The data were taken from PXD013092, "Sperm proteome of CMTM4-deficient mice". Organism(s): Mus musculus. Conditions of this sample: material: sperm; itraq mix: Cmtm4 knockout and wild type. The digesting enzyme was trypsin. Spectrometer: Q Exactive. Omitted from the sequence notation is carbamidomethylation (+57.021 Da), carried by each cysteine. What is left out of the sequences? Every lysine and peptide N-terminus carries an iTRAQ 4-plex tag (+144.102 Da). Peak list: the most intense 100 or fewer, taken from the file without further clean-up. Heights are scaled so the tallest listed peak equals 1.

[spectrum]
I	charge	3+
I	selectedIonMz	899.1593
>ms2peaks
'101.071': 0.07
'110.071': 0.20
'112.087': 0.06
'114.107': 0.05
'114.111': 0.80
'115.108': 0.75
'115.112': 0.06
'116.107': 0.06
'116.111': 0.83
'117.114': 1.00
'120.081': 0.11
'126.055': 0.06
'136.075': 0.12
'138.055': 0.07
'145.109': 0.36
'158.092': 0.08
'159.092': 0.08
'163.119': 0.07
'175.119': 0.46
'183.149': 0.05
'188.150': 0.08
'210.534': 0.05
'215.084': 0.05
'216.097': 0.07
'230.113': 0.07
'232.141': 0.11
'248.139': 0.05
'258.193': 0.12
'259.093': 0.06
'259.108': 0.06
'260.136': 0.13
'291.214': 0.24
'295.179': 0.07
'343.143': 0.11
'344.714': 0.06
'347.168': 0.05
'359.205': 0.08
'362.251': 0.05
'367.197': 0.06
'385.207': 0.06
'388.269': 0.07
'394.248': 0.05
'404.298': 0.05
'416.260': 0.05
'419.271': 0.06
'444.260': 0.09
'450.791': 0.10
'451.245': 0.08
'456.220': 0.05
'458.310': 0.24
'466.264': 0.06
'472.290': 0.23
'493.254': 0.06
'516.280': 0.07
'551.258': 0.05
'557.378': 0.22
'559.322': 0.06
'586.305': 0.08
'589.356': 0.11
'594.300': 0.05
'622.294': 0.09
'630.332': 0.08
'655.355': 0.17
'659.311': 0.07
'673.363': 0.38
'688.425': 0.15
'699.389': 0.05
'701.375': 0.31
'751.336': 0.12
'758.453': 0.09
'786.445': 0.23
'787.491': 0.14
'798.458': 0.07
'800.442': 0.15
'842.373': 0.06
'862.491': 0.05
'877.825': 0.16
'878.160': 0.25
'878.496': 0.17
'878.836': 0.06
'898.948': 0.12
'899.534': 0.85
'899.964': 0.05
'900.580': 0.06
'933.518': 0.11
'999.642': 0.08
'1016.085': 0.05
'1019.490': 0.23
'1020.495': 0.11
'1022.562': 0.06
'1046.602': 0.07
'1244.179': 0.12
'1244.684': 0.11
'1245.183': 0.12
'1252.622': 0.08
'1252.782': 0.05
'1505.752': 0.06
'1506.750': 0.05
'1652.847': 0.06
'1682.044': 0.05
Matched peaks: 117.11: reporter ion | 116.11: reporter ion | 114.11: reporter ion | 115.11: reporter ion | 175.12: y1+ | 145.11: cleaved tag | 878.16: prec-CH4SO+++ iso1 | 1019.49: y10-CH4SO+ | 878.50: prec-CH4SO+++ iso2 | 877.83: prec-CH4SO+++ | 688.43: b4+ | 787.49: b5+ | 120.08: immonium F | 589.36: b3+ | 1020.50: y10-CH4SO+ iso1 | 450.79: b6++ | 359.21: y3-CH4SO+ | 999.64: b7+ | 159.09: immonium W | 158.09: y1-NH3+ | 295.18: b3++ | 115.11: reporter ion | 344.71: b4++ | 842.37: y7+ | 112.09: immonium R-NH3 | 116.11: reporter ion | 878.84: prec-CH4SO+++ iso3 | 1252.78: b10-H2O+ | 114.11: reporter ion | 394.25: b5++
Call: KGDVVIVLTGWRPGSGFTNTM[+15.9949]R [probable]
Modified residues: oxidation on M21
Monoisotopic mass: 2694.4519 Da
Precursor mass error: +1.5 ppm
Intensity explained: 47%
Backbone bonds with an ion: 7 of 21
Protein: Pyruvate kinase PKM (Pkm, P52480)
Position in protein: 505-526